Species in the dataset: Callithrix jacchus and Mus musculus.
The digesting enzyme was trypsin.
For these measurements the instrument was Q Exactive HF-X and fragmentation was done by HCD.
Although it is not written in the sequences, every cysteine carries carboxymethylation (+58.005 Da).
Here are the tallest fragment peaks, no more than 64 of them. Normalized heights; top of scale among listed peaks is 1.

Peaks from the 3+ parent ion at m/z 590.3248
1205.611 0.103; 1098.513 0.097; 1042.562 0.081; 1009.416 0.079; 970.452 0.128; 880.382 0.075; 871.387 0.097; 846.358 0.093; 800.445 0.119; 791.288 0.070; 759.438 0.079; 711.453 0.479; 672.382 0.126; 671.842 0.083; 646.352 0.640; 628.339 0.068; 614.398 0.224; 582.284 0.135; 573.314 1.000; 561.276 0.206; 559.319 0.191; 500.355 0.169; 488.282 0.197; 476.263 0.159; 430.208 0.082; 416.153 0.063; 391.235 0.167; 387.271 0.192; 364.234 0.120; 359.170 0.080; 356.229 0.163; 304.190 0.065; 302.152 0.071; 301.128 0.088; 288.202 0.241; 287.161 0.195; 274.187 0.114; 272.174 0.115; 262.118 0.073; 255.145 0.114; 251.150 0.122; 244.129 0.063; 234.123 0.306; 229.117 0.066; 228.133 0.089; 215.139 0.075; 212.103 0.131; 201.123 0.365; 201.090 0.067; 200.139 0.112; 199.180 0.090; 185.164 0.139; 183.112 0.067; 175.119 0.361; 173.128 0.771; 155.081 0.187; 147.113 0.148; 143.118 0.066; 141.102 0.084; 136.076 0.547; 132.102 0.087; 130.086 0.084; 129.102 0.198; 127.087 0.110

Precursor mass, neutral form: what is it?
The expression (m/z − 1.00728) × 3 evaluates to 1767.953 Da.

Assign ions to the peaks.
y1 (175.12), y2 (274.19), y3 (387.27), y4 (500.36), y5 (614.40), y6 (711.45), y6++ (356.23), y10 (1205.61), y11++ (671.84), b2 (201.12), b2-H2O (183.11), a2 (173.13), int. IIH (364.23), int. HYD (416.15), immonium Y (136.08)

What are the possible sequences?
1. SLIIHYDSEPNLLVR 99%

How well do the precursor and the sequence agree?
From the calculated m/z, 590.3246, an error of +0.4 ppm follows.

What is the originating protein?
AP-2 complex subunit alpha-1 (Ap2a1, P17426, Mus musculus), residues 315 to 329 (shared; other genes: 2).

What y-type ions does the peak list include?
y1, y2, y3, y4, y5, y6, y10 and y11.

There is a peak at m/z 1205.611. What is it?
You are looking at y10 at m/z 1205.611, which corresponds to the last 10 residues (YDSEPNLLVR), charge 1+.